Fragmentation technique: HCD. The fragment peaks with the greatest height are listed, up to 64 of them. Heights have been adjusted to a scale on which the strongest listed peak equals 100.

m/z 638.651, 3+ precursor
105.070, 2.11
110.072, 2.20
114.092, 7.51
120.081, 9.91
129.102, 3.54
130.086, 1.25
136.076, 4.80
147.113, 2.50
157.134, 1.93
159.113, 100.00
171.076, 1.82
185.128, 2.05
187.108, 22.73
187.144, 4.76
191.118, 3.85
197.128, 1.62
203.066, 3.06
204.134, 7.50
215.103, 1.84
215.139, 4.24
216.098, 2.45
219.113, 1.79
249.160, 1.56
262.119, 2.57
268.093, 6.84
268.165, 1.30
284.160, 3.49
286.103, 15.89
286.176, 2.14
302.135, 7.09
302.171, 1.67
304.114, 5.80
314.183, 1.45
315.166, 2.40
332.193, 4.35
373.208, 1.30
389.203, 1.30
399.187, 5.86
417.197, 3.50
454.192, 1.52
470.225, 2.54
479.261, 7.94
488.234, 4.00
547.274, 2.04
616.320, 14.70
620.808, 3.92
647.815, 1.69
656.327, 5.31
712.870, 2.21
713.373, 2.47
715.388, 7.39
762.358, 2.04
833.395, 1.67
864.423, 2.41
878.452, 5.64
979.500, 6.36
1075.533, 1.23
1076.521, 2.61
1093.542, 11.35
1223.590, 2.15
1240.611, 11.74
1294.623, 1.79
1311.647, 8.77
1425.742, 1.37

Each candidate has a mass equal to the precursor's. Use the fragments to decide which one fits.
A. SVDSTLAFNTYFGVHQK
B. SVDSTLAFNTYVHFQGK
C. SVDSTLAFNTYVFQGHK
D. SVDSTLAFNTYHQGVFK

SVDSTLAFNTYVHFQGK, listed as B. Counting the matched b and y ions gives 14 for A, 18 for B, 15 for C and 15 for D.

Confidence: firm, 99%
Annotated peaks: 110.072: H immonium; 120.081: F immonium; 129.102: y1-H2O; 130.086: y1-NH3; 136.076: Y immonium; 147.113: y1; 157.134: int(LA-CO); 159.113: a2; 185.128: int(LA); 187.108: b2; 187.144: int(TL-CO); 191.118: int(AF-CO); 197.128: int(TL-H2O); 203.066: int(DS); 204.134: y2; 215.103: int(VD); 215.139: int(TL); 216.098: int(NT); 219.113: int(AF); 262.119: int(FN); 268.165: int(TLA-H2O); 284.160: int(STL-H2O); 286.103: int(DST-H2O); 286.176: int(TLA); 302.135: b3; 302.171: int(STL); 304.114: int(DST); 314.183: y3-H2O; 315.166: y3-NH3; 332.193: y3; 373.208: int(STLA); 417.197: int(DSTL); 479.261: y4; 547.274: y9 2+; 616.320: y5; 620.808: y10 2+; 647.815: y11-NH3 2+; 656.327: y11 2+; 712.870: y12 2+; 713.373: y12 2+ iso1; 715.388: y6; 864.423: y15 2+; 878.452: y7; 979.500: y8; 1075.533: y9-H2O; 1076.521: y9-NH3; 1093.542: y9; 1223.590: y10-NH3; 1240.611: y10; 1294.623: y11-NH3; 1311.647: y11